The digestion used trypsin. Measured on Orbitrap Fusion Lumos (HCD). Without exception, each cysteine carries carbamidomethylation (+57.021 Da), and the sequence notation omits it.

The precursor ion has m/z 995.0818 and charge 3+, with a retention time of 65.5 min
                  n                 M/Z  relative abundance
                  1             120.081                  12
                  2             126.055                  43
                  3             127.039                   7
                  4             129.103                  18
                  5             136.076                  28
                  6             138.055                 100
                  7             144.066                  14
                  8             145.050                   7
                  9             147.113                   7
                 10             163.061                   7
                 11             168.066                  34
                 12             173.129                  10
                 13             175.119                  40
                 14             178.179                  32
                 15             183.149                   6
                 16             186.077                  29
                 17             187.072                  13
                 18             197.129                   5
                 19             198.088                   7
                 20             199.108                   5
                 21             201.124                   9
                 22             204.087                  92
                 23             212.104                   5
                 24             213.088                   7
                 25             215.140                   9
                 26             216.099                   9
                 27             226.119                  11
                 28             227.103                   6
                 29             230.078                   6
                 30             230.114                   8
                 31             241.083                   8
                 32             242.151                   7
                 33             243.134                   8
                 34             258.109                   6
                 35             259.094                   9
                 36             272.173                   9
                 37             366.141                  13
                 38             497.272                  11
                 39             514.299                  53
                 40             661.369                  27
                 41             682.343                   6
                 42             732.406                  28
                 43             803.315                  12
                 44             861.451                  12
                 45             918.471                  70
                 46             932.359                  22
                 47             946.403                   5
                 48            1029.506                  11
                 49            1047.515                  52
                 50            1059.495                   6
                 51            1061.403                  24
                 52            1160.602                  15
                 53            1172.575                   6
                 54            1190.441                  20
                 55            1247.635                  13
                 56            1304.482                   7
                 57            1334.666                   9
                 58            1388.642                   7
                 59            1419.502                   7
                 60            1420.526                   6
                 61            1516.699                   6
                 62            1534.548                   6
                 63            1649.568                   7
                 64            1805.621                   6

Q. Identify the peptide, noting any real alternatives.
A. ADDSREEEEENDDDSSLEGEAFPLER
ID confidence: 99%
Next best: none close

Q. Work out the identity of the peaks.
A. 120.081: imm F, 173.129: SL-CO internal, 175.119: y1, 187.072: b2, 201.124: SL internal, 215.140: LE-CO internal, 230.078: ND internal, 241.083: EE-H2O internal, 243.134: LE internal, 258.109: GEA internal, 259.094: EE internal, 497.272: y4-NH3, 514.299: y4, 661.369: y5, 732.406: y6, 803.315: b7, 861.451: y7, 918.471: y8, 932.359: b8, 1029.506: y9-H2O, 1047.515: y9, 1061.403: b9, 1160.602: y10, 1190.441: b10, 1247.635: y11, 1304.482: b11, 1334.666: y12, 1419.502: b12, 1534.548: b13, 1649.568: b14, 1805.621: b16-H2O